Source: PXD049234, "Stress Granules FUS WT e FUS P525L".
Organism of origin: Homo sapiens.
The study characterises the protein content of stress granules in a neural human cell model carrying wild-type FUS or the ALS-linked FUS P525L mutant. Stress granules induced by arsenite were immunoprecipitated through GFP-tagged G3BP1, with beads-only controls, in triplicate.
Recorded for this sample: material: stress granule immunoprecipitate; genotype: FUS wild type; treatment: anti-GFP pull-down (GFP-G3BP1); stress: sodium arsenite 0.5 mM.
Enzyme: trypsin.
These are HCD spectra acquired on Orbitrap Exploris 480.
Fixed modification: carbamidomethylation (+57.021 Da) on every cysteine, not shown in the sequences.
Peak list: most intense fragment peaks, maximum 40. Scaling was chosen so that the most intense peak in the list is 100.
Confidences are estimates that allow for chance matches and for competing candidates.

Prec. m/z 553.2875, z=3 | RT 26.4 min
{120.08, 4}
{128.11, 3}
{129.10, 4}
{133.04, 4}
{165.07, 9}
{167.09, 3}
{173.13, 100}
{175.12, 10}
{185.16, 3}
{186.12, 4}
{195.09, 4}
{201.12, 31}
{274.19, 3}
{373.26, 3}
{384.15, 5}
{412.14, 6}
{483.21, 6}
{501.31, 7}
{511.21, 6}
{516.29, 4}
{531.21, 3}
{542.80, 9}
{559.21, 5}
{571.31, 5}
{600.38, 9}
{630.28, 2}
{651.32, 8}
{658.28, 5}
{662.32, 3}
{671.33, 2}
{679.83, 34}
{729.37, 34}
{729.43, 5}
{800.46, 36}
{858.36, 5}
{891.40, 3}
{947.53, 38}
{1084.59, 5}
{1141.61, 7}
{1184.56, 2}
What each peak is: 120.08 imm F, 133.04 imm C(cam), 167.09 internal-GH-CO, 173.13 a2, 175.12 y1, 195.09 internal-GH, 201.12 b2, 274.19 y2, 373.26 y3, 412.14 internal-GCGH, 501.31 y4, 542.80 y9²⁺, 571.31 y10²⁺, 600.38 y5, 651.32 y11²⁺, 671.33 y12-NH3²⁺, 679.83 y12²⁺, 729.37 y13²⁺, 729.43 y6, 800.46 y7, 947.53 y8, 1084.59 y9, 1141.61 y10
Assignment: SLVGCGHFAEVQVVR (confidence 99%)
Mods: only the fixed ones; Calculated mass: 1656.8406 Da; Explained intensity: 84%; Bonds covered: 13 of 14; Species: Homo sapiens; Precursor neutral mass: 1656.841 Da